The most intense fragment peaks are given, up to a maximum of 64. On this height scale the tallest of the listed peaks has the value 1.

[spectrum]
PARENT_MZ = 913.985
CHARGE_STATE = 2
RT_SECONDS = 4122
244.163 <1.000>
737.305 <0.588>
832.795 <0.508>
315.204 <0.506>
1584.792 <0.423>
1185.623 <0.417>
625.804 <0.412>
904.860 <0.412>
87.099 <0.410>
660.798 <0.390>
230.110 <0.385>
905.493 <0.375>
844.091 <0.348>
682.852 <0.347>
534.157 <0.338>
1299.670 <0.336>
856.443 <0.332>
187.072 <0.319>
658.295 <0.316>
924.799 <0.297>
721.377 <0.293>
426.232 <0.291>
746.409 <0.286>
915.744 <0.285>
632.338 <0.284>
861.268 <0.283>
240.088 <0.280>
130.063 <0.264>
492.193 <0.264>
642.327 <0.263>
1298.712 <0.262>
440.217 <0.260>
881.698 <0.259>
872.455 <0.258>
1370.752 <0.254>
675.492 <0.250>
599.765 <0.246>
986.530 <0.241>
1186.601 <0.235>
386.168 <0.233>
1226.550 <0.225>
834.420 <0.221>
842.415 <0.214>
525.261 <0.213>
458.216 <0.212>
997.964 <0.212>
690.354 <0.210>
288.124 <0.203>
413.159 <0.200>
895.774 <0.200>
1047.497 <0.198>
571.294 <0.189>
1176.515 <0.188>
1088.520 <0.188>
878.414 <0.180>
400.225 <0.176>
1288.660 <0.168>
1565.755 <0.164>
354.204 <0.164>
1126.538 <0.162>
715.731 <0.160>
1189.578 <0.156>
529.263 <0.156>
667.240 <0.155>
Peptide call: LGESAAIEALKEWGQPK, possible; LGESAAIEAIKEWGQPK, possible
Leucine and isoleucine cannot be told apart here.
Ions assigned (top candidate): y2 (244.163), y10 (1185.623), y11 (1298.712), b5-H2O (440.217), y7 (872.455), b9 (842.415), b5 (458.216), b15-H2O (1565.755), b6 (529.263)

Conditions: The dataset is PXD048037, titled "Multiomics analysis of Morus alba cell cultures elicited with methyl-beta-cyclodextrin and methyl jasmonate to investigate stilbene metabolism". Species sampled: Morus alba. Conditions of this sample: material: suspension culture cells; extract: total protein, phenol extraction, tryptic digest; treatment: control (unelicited); time: 72 h. Proteins were proteolysed with trypsin. MS/MS on 6550 iFunnel Q-TOF LC/MS, fragmentation by CID.